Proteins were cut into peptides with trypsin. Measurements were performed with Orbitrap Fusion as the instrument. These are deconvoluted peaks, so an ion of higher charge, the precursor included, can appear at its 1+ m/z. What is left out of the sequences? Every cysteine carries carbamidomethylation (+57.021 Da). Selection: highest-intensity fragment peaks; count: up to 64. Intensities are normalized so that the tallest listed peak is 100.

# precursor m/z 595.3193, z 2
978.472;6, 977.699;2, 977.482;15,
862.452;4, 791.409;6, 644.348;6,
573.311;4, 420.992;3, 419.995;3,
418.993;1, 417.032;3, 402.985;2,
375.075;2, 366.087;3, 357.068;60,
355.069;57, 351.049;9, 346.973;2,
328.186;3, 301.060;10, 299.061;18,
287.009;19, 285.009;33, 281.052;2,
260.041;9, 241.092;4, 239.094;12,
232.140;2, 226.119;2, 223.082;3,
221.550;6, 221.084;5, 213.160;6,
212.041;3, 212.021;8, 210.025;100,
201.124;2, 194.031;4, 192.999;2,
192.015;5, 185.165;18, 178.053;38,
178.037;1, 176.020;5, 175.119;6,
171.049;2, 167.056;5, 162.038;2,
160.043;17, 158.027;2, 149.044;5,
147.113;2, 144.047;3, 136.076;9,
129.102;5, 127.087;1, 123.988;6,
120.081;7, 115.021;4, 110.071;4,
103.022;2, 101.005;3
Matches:
1) LVDAFANQVGR [90%]
Molecular formula: C52H84N16O16; Precursor mass error: -0.9 ppm; Backbone bonds with an ion: 7 of 10; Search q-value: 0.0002; Measured neutral mass: 1188.624 Da; Residues the ladder does not order: L1-V2, N7-V9
Ions assigned: [(120.081, "imm F"), (175.119, "y1"), (185.165, "a2"), (213.160, "b2"), (232.140, "y2"), (328.186, "b3"), (573.311, "y5"), (644.348, "y6"), (791.409, "y7"), (862.452, "y8"), (977.482, "y9")]